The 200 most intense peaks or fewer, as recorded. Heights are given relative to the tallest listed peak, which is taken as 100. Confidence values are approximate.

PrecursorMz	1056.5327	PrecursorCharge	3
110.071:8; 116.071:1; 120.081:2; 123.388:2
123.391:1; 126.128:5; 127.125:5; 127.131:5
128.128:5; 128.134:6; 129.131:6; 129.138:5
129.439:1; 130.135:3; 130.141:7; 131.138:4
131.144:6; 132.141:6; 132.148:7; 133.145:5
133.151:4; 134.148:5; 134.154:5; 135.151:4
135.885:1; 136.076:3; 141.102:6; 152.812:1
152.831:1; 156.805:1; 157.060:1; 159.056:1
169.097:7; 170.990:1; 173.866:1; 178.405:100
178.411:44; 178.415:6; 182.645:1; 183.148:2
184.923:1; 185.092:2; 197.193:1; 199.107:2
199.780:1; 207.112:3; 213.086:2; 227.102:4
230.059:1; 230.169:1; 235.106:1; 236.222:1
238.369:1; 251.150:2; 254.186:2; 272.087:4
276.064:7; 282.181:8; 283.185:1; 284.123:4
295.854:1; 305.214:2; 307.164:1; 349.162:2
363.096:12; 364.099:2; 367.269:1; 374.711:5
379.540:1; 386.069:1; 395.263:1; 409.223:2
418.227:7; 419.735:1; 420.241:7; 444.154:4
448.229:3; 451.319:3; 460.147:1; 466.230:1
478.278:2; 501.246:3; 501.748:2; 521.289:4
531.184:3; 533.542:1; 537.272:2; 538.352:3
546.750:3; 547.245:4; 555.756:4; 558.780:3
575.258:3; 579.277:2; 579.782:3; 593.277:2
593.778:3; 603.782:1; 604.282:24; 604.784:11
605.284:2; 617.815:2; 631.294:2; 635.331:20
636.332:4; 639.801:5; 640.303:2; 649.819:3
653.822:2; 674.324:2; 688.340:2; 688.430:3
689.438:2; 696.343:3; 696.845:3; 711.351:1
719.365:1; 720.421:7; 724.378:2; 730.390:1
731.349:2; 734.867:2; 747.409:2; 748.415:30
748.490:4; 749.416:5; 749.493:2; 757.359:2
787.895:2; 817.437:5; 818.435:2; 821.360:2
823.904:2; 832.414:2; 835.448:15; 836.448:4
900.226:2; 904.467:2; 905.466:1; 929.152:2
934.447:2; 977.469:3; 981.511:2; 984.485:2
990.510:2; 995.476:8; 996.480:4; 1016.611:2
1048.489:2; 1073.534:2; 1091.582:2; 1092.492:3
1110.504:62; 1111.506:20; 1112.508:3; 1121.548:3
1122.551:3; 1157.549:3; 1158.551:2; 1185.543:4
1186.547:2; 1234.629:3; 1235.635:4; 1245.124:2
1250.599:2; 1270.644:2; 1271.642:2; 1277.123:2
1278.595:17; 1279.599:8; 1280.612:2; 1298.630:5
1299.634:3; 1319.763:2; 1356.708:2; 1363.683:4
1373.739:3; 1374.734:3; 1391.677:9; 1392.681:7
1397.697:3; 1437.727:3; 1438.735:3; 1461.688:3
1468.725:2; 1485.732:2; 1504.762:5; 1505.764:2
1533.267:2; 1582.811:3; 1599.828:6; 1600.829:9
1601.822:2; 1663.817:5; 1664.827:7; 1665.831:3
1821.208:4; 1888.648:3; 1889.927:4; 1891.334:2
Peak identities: y6 730.390; y8 990.510; y12 1437.727; y12++ 719.365; y14 1663.817; y14++ 832.414; b1 420.241; b2 521.289; b3 635.331; b4 748.415; b5 835.448; b6 995.476; b7 1110.504; b9 1278.595; b10 1391.677; b11 1504.762; y12-CH4SO 1373.739; y14-CH4SO 1599.828; y14-NH3++ 823.904; b5-H2O 817.437; b6-H2O 977.469; b7-H2O 1092.492; a4 720.421; a9 1250.599; a10 1363.683; PAL internal 282.181; DPA internal 284.123; PNH internal 349.162; SC(cam)D internal 363.096; PALL internal 395.263; C(cam)DPA internal 444.154; PNHV internal 448.229; SC(cam)DP internal 460.147; LNHL internal 478.278; PEPNH internal 575.258; PEPNHV internal 674.324; immonium H 110.071; immonium Y 136.076; tag ion 305.214; reporter ion 126.128; reporter ion 127.125; reporter ion 127.131; reporter ion 128.128; reporter ion 128.134; reporter ion 129.131; reporter ion 129.138; reporter ion 130.135; reporter ion 130.141; reporter ion 131.138; reporter ion 131.144; reporter ion 132.141; reporter ion 132.148; reporter ion 133.145; reporter ion 133.151; reporter ion 134.148; reporter ion 134.154; reporter ion 135.151; PAL internal 13C 283.185; SC(cam)D internal 13C 364.099; b3 13C 636.332; b4 13C 749.416; b5-H2O 13C 818.435; b5 13C 836.448; b6 13C 996.480; b7 13C 1111.506; b7 13C2 1112.508; b9 13C 1279.599; b9 13C2 1280.612; y12-CH4SO 13C 1374.734; b10 13C 1392.681; y12 13C 1438.735; b11 13C 1505.764; y14-CH4SO 13C 1600.829; y14-CH4SO 13C2 1601.822; y14 13C 1664.827; y14 13C2 1665.831
Likeliest peptide: (tmtpro)-DTNISC(cam)DPALLPEPNHVM(ox)LNHLYAL
Chance of being right: 0.95
Other contenders: none close
Modified residues: a TMTpro tag on the N-terminus, carbamidomethylation on C6 and oxidation on M18
Calculated monoisotopic mass: 3166.5752 Da
Precursor mass error: +0.3 ppm
Protein: 5'-AMP-activated protein kinase subunit beta-2 (PRKAB2, O43741)
Organism: Homo sapiens
Precursor neutral mass: 3166.576 Da
Cleavage: one end was not made by the enzyme
Residues whose order the peaks leave open: P8-A9, P12-E13, P14-V17, M18-L19, N20-L25

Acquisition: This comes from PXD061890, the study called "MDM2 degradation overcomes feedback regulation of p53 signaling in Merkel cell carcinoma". The sample was obtained from Homo sapiens. The proteins had been digested by trypsin. These are HCD spectra acquired on Orbitrap Fusion Lumos.